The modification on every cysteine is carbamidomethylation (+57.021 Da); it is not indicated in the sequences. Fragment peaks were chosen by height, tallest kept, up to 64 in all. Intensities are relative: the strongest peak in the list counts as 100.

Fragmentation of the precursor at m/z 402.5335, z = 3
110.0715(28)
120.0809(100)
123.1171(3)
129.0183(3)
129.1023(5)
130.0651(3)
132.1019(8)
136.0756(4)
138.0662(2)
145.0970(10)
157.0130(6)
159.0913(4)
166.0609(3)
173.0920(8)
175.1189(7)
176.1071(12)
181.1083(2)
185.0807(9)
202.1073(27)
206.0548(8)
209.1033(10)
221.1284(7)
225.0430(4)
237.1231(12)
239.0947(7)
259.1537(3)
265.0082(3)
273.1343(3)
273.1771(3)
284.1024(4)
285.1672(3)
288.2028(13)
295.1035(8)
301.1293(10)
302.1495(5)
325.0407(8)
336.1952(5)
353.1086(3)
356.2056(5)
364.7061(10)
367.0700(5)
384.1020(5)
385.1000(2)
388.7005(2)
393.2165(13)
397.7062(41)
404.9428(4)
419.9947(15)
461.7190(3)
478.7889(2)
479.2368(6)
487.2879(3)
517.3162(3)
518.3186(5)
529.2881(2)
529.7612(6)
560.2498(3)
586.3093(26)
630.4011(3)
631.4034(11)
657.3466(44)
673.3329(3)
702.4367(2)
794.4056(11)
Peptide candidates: {"FTYHAGARPW": "99%"}
Modified residues: none
Chemical formula: C58H76N16O13
Calculated monoisotopic mass: 1204.5778 Da
Share of listed intensity explained: 53%
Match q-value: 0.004
Source protein: Glutamate dehydrogenase (gdhA, C6EVR5)
Position in protein: 292-301
Precursor neutral mass: 1204.579 Da
Peptide ends: one end was not made by the enzyme
Order taken from the database: A7-R8, P9-W10
Fragment matches: imm. H 110.0715, imm. F 120.0809, imm. Y 136.0756, imm. W 159.0913, int(HA-28) 181.1083, int(HA) 209.1033, a(2) 221.1284, int(YH-28) 273.1343, int(GAR) 285.1672, int(YH) 301.1293, y(2) 302.1495, int(AGAR) 356.2056, y(7)^2 397.7062, y(8)^2 479.2368, y(4) 529.2881, y(9)^2 529.7612, y(5) 586.3093, y(6) 657.3466, y(7) 794.4056

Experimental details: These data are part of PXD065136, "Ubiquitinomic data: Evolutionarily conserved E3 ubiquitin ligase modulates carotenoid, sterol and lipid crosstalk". Species: Phaffia rhodozyma. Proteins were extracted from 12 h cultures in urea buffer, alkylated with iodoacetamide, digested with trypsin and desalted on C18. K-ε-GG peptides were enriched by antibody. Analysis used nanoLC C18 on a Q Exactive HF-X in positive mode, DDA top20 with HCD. Proteolysis was carried out with trypsin. The mass spectrometer used was Q Exactive HF-X, with HCD as the fragmentation method.